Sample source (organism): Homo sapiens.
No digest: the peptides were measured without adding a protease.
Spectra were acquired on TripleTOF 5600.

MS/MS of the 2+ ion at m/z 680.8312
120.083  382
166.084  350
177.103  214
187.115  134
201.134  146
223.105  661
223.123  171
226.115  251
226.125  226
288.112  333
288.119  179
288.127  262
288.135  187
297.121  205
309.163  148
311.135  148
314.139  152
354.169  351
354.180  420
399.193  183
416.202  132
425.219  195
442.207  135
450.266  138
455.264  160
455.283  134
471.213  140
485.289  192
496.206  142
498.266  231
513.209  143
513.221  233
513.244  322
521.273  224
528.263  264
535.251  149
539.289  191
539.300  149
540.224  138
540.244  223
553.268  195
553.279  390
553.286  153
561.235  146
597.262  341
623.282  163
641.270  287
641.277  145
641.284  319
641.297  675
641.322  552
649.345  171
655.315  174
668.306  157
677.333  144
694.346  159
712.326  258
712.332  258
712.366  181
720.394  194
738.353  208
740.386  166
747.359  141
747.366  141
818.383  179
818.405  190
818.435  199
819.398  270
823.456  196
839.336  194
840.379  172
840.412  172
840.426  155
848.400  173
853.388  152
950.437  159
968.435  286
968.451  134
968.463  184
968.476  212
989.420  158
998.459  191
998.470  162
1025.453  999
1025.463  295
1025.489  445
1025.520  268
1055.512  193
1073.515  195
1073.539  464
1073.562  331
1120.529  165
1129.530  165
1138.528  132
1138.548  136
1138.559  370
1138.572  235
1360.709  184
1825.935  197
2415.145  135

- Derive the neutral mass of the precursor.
  Take the m/z, subtract 1.00728, multiply what remains by 2, and you get 1359.648 Da.

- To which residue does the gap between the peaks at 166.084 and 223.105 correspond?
  gap=57.021; residue=glycine (G); residue mass=57.021

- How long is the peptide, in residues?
  14 residues long.

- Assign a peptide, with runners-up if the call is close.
  * TADPGAQAQQGLGF	confident, 99%

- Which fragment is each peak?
  223.105 [y2], 1073.539 [y11], 120.083 [imm F], 166.084 [y1], 641.284 [b7], 1025.463 [b11], 712.326 [b8], 513.221 [b6], 521.273 [y5], 288.119 [b3], 840.379 [b9], 1120.529 [b12-H2O], 623.282 [b7-H2O], 950.437 [b10-H2O], 1138.548 [b12], 968.451 [b10]

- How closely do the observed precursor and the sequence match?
  The theoretical value, m/z 680.8282, yields a relative error of +4.4 ppm.

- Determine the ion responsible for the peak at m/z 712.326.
  mz=712.326; ion=b8; description=the first 8 residues (TADPGAQA), charge 1+

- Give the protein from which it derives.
  Lymphotoxin-beta (LTB, Q06643), residues 58 to 71.